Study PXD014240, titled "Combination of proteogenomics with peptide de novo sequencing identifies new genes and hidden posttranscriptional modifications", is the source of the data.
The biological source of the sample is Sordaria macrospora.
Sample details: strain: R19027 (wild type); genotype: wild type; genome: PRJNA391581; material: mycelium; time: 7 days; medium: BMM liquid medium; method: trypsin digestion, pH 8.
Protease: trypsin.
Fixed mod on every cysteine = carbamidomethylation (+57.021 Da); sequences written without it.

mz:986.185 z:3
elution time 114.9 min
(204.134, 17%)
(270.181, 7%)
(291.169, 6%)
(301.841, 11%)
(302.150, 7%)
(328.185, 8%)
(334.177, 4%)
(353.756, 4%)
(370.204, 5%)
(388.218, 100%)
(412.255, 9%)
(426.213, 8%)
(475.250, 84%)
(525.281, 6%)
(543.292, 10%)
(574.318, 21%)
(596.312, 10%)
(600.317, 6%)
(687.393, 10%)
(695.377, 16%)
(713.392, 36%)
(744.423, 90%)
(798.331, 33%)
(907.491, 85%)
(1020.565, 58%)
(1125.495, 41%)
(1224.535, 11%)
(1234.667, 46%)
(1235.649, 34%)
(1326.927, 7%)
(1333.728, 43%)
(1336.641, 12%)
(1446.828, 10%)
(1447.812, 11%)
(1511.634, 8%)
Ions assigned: 204.134 = y2 +GK, 291.169 = y3 +S, 388.218 = y4 +P, 475.250 = y5 +S, 574.318 = y6 +V, 687.393 = y7 +L, 744.423 = y8 +G, 907.491 = y9 +Y, 1020.565 = y10 +L, 1234.667 = y12 +DV, 1333.728 = y13 +V, 1446.828 = y14 +L, 270.181 = b3 +AVV, 543.292 = b5 +W(+15.99)A, 600.317 = b6 +G, 713.392 = b7 +L, 370.204 = y4-H2O, 525.281 = b5-H2O, 695.377 = b7-H2O, 302.150 = internal VW(+15.99), 328.185 = internal LVD, 334.177 = internal LYG
Match: AVVW(+15.99)AGLPSQENGNALVDVLYGLVSPSGK
Match probability: 70%
Close rivals: none close